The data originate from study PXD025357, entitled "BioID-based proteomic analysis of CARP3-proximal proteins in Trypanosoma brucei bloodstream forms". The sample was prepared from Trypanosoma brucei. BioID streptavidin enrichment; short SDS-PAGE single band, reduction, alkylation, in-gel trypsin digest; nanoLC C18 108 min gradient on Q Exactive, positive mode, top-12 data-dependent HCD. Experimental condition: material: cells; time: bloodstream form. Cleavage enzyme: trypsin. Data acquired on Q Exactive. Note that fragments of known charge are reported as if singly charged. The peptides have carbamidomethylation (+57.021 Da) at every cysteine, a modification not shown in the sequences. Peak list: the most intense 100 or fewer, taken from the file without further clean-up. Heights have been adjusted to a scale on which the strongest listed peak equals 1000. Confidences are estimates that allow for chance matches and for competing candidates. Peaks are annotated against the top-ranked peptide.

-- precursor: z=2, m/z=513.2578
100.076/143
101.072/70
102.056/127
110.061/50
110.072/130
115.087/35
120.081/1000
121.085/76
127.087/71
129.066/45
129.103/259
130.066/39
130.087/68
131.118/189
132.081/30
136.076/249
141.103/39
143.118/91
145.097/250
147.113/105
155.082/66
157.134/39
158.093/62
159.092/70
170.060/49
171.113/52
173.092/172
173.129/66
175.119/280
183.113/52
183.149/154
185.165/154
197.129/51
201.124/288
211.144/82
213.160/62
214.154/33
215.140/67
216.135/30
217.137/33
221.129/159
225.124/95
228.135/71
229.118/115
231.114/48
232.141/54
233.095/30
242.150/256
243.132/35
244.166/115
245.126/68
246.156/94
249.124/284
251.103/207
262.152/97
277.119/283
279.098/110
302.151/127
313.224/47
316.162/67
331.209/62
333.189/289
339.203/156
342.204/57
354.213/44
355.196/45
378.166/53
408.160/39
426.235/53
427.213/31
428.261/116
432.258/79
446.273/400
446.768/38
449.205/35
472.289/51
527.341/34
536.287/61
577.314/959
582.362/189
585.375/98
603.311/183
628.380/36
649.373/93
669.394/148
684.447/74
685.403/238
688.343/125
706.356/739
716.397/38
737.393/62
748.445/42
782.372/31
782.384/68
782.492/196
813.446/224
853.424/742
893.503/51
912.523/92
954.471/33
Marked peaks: 120.08 is immonium F, 577.31 is y5, 853.42 is y7, 706.36 is y6, 446.27 is y4, 333.19 is y3, 249.12 is TF internal, 277.12 is FE internal, 175.12 is y1, 145.10 is a2, 173.09 is b2, 221.13 is TF-CO internal, 102.06 is immonium E, 302.15 is b3-H2O, 688.34 is y6-H2O, 428.26 is y4-H2O, 262.15 is y2, 121.09 is immonium F M+1, 245.13 is y2-NH3, 316.16 is y3-NH3, 155.08 is b2-H2O, 158.09 is y1-NH3, 378.17 is TFE internal, 231.11 is TF-H2O internal, 408.16 is FEM internal, 449.21 is b4, 954.47 is y8, 427.21 is y7^2
Assignment: ATFEMLASR
Conf.: confident
Precursor mass error: -0.1 ppm
Share of listed intensity explained: 50%
Backbone bonds with an ion: 8 of 8
Neutral mass: 1024.501 Da
Residues whose order the peaks leave open: none